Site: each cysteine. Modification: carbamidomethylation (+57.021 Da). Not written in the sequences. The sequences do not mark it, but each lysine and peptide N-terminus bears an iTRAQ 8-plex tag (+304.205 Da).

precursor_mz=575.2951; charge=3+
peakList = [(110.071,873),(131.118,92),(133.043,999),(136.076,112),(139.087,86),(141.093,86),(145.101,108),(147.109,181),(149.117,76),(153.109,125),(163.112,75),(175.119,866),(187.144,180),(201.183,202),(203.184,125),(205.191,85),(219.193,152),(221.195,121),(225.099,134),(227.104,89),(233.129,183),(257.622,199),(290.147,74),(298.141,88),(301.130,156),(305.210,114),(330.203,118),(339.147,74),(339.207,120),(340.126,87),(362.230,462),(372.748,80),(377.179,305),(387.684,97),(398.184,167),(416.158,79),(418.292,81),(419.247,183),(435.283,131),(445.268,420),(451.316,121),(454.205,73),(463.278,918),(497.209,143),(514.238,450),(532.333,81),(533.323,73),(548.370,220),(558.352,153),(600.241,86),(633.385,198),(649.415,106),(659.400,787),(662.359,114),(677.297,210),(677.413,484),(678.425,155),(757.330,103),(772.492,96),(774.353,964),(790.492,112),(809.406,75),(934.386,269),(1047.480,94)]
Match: GTLTLCPYHSDR
Probability correct: 99%
Modified residues: only the fixed ones
Formula: C67[13C]7H118N21[15N]O23S
Calculated monoisotopic mass: 1722.8666 Da
Intensity explained: 74%
Cleavages seen: 10 of 11
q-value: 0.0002
Source protein: 26S proteasome non-ATPase regulatory subunit 2 (PSMD2, A0A8C2PKU2)
Position in protein: 891-902
Stretches of unproven order: L3-T4
Peaks accounted for:
| m/z | ion |
|---|---|
| 175.119 | y1+ |
| 290.147 | y2+ |
| 377.179 | y3+ |
| 514.238 | y4+ |
| 257.622 | y4++ |
| 677.297 | y5+ |
| 339.147 | y5++ |
| 774.353 | y6+ |
| 387.684 | y6++ |
| 934.386 | y7+ |
| 1047.480 | y8+ |
| 362.230 | b1+ |
| 463.278 | b2+ |
| 677.413 | b4+ |
| 790.492 | b5+ |
| 497.209 | y4-NH3+ |
| 757.330 | y6-NH3+ |
| 445.268 | b2-H2O+ |
| 558.352 | b3-H2O+ |
| 659.400 | b4-H2O+ |
| 772.492 | b5-H2O+ |
| 435.283 | a2+ |
| 548.370 | a3+ |
| 649.415 | a4+ |
| 225.099 | internal HS |
| 301.130 | internal YH |
| 340.126 | internal HSD |
| 398.184 | internal PYH |
| 600.241 | internal PYHSD |
| 110.071 | Imm-H |
| 133.043 | Imm-C(cam) |
| 136.076 | Imm-Y |
| 305.210 | intact tag |

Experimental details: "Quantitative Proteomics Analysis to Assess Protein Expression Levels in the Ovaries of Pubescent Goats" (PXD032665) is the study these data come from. Sample origin: Capra hircus. Conditions of this sample: strain: Anhui white goat; material: ovary; itraq mix: prepubertal and pubertal ovaries. The proteins were cleaved with trypsin. Mass spectrometer: Q Exactive HF.